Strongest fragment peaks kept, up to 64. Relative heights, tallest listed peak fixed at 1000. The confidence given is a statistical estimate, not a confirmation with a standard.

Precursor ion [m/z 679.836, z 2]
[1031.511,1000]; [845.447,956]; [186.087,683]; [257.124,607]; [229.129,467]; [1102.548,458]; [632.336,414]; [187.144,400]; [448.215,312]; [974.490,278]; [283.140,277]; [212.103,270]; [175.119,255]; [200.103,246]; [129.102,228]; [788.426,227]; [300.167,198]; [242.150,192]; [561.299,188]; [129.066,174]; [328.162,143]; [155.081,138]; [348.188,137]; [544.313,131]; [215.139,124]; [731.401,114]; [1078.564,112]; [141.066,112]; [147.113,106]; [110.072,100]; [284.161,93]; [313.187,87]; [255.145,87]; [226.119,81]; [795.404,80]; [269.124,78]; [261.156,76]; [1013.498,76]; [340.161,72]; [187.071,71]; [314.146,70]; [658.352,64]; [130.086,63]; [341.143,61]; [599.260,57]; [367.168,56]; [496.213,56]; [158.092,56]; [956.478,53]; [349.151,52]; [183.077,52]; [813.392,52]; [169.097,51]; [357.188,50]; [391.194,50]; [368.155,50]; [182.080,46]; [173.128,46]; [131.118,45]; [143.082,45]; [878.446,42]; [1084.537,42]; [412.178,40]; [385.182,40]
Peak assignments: 129.066 [b2] | 143.082 [int. AA] | 158.092 [a3] | 175.119 [y1] | 186.087 [b3] | 187.071 [int. GE] | 200.103 [int. GAA] | 229.129 [a4] | 242.150 [int. ALG] | 257.124 [b4] | 300.167 [a5] | 328.162 [b5] | 357.188 [a6] | 385.182 [b6] | 391.194 [y3] | 448.215 [y4] | 496.213 [b7-H2O] | 561.299 [y5] | 632.336 [y6] | 731.401 [y7] | 788.426 [y8] | 845.447 [y9] | 956.478 [y10-H2O] | 974.490 [y10] | 1013.498 [y11-H2O] | 1031.511 [y11] | 1084.537 [y12-H2O] | 1102.548 [y12]
Rank 1: AGGAAGEGGVALGSER
Est. probability: 99%
PTMs: none
Molecular formula: C54H91N19O22
Intensity explained: 67%
Backbone bonds with an ion: 13 of 15
Precursor neutral mass: 1357.657 Da

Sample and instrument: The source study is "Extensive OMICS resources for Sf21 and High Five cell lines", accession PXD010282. Species in the dataset: Spodoptera frugiperda and Trichoplusia ni. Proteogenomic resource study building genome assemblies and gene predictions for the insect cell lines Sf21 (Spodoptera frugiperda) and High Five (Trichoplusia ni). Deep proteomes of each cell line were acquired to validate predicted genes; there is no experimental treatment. Sample conditions: strain: Sf21; material: cells; extract: tryptic peptides, high pH reversed-phase prefractionated; method: MaxQuant Andromeda peak list, HCD FTMS. The proteins had been digested by trypsin. The software merged each recognised isotope cluster into one peak at charge 1.